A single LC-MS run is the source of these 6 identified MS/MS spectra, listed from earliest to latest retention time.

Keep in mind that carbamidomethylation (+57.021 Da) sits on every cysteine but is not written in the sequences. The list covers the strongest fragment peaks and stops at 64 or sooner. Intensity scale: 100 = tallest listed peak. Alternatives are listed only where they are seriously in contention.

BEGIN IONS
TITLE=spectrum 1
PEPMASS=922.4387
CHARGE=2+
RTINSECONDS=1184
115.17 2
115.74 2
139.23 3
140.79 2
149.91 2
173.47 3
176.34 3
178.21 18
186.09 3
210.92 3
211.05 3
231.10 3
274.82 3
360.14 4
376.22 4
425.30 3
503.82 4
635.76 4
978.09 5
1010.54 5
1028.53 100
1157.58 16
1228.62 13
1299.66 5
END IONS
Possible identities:
  GQTEEAAEPGEQLQTQK - 90%
Precursor mass error: +1.8 ppm
Marked peaks:
1028.53  y9
1157.58  y10
1228.62  y11
1299.66  y12
1010.54  y9-H2O
376.22  y3
360.14  internal TEE
186.09  b2
231.10  internal TE

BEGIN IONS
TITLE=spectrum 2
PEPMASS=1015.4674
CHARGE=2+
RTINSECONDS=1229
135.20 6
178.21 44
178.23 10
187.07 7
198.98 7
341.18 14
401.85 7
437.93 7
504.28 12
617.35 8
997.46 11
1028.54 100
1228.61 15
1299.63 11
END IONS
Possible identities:
  ADGQTEEAAEPGEQLQTQK - 90%
Precursor mass error: -1.7 ppm
Marked peaks:
1028.54  y9
1228.61  y11
504.28  y4
1299.63  y12
617.35  y5
187.07  b2

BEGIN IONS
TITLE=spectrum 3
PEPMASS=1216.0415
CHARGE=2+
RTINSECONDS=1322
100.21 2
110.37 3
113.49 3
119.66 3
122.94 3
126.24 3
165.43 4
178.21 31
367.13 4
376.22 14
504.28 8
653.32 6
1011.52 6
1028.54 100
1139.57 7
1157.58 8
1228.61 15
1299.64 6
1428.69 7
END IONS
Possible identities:
  DGQTADGQTEEAAEPGEQLQTQK - 90%
Precursor mass error: -4.0 ppm
Marked peaks:
1028.54  y9
1228.61  y11
376.22  y3
1157.58  y10
504.28  y4
1139.57  y10-H2O
1428.69  y13
1011.52  y9-NH3
1299.64  y12
653.32  internal PGEQLQ

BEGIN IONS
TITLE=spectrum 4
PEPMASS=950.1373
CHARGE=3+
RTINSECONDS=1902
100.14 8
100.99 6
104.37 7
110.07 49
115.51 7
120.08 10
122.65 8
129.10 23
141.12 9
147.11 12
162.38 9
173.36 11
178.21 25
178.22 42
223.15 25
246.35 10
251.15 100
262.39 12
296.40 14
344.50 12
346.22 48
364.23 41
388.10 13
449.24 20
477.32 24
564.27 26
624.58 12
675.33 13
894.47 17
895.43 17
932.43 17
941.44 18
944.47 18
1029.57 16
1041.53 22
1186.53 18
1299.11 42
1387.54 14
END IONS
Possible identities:
  HLIIHTGEKPYNCNEFGGAFIQSSK selected as M+1 - 90%
Marked peaks:
251.15  b2
110.07  imm(H)
346.22  b3-H2O
1299.11  y23++
364.23  b3
223.15  a2
477.32  b4
129.10  y1-H2O
1041.53  y10
449.24  y4
894.47  y9
1029.57  b9
147.11  y1
120.08  imm(F)

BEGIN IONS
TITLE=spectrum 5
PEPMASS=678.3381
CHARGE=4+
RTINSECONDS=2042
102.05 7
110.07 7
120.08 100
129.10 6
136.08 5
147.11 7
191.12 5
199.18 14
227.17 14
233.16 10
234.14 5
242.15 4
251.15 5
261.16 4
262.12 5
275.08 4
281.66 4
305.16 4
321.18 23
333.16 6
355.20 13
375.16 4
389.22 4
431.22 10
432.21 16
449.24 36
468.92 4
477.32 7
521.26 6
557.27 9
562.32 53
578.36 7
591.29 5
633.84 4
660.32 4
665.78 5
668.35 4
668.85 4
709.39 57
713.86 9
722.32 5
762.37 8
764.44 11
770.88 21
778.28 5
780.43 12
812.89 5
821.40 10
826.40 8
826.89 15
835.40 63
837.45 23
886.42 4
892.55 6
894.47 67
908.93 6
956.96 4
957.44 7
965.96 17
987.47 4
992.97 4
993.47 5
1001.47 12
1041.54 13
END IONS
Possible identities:
  LIIHTGEKPYNCNEFGGAFIQSSK - 99%
Precursor mass error: +0.4 ppm
Marked peaks:
120.08  imm(F)
894.47  y9
835.40  b14++
709.39  y6
562.32  y5
449.24  y4
837.45  y8
321.18  y3
770.88  b13++
965.96  b17++
432.21  y4-NH3
826.89  b14-NH3++
199.18  a2
227.17  b2
355.20  y6++
1041.54  y10
780.43  y7
1001.47  b18++
233.16  internal FI-CO
431.22  y4-H2O
713.86  b12++
557.27  b14+++
826.40  b22+++
762.37  b13-NH3++
578.36  b5
110.07  imm(H)
147.11  y1
102.05  imm(E)
477.32  b4
957.44  b17-NH3++
129.10  y1-H2O
333.16  internal FGGA
908.93  b15++
993.47  b18-NH3++ M+1
778.28  internal PYNCNE
136.08  imm(Y)
234.14  y2
251.15  internal IH
262.12  internal FGG
242.15  internal IQ
275.08  internal NC
375.16  internal PYN
281.66  y5++
956.96  b17-H2O++
633.84  b11++
261.16  internal FI
992.97  b18-NH3++
389.22  internal KPY

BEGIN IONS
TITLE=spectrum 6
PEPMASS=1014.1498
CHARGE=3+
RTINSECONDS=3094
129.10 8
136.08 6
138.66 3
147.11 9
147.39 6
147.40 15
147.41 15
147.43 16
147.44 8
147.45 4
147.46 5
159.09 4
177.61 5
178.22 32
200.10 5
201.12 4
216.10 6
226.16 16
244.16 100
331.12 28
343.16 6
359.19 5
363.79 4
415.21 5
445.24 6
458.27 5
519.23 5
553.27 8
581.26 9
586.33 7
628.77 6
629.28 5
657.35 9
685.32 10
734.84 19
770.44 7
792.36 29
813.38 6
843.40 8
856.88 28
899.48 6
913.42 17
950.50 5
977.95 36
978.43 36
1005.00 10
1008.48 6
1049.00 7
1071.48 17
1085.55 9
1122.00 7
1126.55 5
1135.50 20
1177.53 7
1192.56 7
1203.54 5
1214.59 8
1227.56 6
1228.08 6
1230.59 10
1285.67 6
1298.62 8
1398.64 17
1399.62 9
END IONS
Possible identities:
  SQDLHCGACRALVDELEWEIAQVDPK selected as M+1 - 99%
Marked peaks:
244.16  y2
977.95  b17++
792.36  b14++
331.12  b3
856.88  b15++
1135.50  b19++
734.84  b13++
1398.64  b24++
913.42  b16++
226.16  y2-H2O
685.32  b12++
147.11  y1
581.26  b5
1085.55  y9
657.35  y6
129.10  y1-H2O
553.27  a5
1298.62  y22++
1214.59  y10
770.44  y7
586.33  y5
1227.56  b21++
628.77  b11++
216.10  b2
1228.08  b21++ M+1
343.16  internal QVD
899.48  y8
458.27  y4
629.28  b11++ M+1
359.19  y3
200.10  internal AQ
159.09  imm(W)

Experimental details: The instrument in this experiment was Orbitrap Fusion ETD; ions were fragmented by HCD. Material: synthetic peptides.